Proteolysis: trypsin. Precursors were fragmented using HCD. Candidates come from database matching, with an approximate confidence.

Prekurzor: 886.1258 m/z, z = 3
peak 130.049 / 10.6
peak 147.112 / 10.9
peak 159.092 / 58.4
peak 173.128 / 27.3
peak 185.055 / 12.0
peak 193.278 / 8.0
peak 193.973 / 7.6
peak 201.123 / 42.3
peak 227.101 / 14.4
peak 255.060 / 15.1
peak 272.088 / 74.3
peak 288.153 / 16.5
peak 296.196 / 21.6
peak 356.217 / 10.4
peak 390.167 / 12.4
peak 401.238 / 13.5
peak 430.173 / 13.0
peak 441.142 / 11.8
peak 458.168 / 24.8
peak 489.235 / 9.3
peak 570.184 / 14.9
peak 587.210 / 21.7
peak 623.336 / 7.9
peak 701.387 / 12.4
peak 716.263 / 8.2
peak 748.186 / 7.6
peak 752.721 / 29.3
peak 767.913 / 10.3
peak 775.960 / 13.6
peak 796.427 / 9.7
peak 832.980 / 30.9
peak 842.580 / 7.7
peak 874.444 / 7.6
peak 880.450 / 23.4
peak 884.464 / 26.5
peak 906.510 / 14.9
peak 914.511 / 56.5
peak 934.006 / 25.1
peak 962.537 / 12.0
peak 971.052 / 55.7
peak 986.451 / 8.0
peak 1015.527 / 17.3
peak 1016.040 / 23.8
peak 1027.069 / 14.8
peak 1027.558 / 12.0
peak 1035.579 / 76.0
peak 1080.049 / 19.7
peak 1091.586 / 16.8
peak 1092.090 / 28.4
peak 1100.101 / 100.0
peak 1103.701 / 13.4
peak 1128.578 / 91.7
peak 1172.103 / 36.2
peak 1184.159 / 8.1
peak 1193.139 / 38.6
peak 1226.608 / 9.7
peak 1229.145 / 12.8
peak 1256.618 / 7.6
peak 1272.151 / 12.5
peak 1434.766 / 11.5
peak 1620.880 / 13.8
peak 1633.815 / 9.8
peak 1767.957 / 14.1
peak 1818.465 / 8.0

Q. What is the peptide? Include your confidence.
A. (ac)-DNWEELYNRYQGGFLISRLIK (99%)

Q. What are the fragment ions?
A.
130.049 a1
147.112 y1
159.092 immonium W
173.128 internal IS-CO
201.123 internal IS
255.060 b2-NH3
272.088 b2
430.173 a3
441.142 b3-NH3
458.168 b3
570.184 b4-NH3
587.210 b4
716.263 b5
775.960 y13^2
832.980 y14^2
842.580 y7
880.450 precursor-NH3^3
914.511 y15^2
962.537 y16-NH3^2
971.052 y16^2
1027.069 y17-NH3^2
1035.579 y17^2
1091.586 y18-NH3^2
1092.090 y18-NH3^2 isotope
1100.101 y18^2
1103.701 y10
1193.139 y19^2

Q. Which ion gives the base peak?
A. You are looking at y18^2 at m/z 1100.101, which corresponds to the last 18 residues (EELYNRYQGGFLISRLIK), charge 2+.

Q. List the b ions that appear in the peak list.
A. b2, b3, b4 and b5.

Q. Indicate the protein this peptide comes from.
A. Puromycin-sensitive aminopeptidase (NPEPPS, P55786), residues 833 to 853.

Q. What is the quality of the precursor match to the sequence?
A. Taking 886.1221 as the calculated m/z, the error equals +4.2 ppm.